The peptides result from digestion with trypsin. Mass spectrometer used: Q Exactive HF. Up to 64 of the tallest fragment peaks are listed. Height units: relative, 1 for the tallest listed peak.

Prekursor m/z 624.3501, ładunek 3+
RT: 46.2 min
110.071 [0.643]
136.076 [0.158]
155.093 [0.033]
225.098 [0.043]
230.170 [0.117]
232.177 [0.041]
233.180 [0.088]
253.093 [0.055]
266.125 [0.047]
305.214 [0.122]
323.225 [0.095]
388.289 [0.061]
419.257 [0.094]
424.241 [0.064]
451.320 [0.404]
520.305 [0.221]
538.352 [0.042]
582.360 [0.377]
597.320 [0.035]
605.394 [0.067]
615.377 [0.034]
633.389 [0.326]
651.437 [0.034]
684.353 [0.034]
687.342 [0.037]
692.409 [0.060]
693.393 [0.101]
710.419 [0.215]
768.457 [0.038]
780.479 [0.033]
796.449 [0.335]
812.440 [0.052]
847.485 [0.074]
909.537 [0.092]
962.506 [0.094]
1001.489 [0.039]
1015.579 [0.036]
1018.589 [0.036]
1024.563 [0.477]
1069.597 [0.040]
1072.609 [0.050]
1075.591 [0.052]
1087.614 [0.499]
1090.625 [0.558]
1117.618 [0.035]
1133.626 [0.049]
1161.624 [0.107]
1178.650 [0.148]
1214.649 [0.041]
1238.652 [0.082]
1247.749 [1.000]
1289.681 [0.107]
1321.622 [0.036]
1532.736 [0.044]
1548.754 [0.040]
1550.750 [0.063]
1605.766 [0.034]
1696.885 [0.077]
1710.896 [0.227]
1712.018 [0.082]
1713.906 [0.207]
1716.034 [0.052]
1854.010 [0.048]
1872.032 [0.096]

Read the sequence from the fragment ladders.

Precursor (3+) at m/z 624.3501: neutral mass 1870.028 Da.

y-ion series, C-terminus onward, starting at 19.018 (water plus a proton):
y1 451.320: +432.302 = K(+304.21)
y2 582.360: +131.040 = M
y3 710.419: +128.059 = Q
y4 847.485: +137.066 = H
y5 962.506: +115.021 = D
y6 1075.591: +113.085 = L/I
y7 1238.652: +163.061 = Y
Last y -> MH+ (whole peptide): 632.38 = residues not identified by this step

Beginning at a proton (1.007), read the b ions from the N-terminus:
b1 419.257: +418.250 = N with the terminal +304.21
b2 520.305: +101.048 = T
b3 633.389: +113.084 = L/I
b4 796.449: +163.060 = Y
b5 909.537: +113.088 = L/I
b6 1024.563: +115.026 = D
b7 1161.624: +137.061 = H
b8 1289.681: +128.057 = Q
Remaining mass between the last b ion and MH+ - H2O: 563.34 = tentatively K(+304.21) + M, order unknown

The matched sequence, [TMTpro]-NTIYLDHQMK[TMTpro], has a theoretical mass of 1870.027 Da. These steps cannot tell L from I.

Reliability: high
Fragment ions:
- 451.320: y1
- 582.360: y2
- 710.419: y3
- 847.485: y4
- 424.241: y4++
- 962.506: y5
- 1075.591: y6
- 1238.652: y7
- 419.257: b1
- 520.305: b2
- 633.389: b3
- 796.449: b4
- 909.537: b5
- 1024.563: b6
- 1161.624: b7
- 1289.681: b8
- 692.409: y3-H2O
- 693.393: y3-NH3
- 615.377: b3-H2O
- 605.394: a3
- 768.457: a4
- 1133.626: a7
- 225.098: int(DH-CO)
- 253.093: int(DH)
- 266.125: int(HQ)
- 110.071: imm H
- 136.076: imm Y
- 305.214: cleaved tag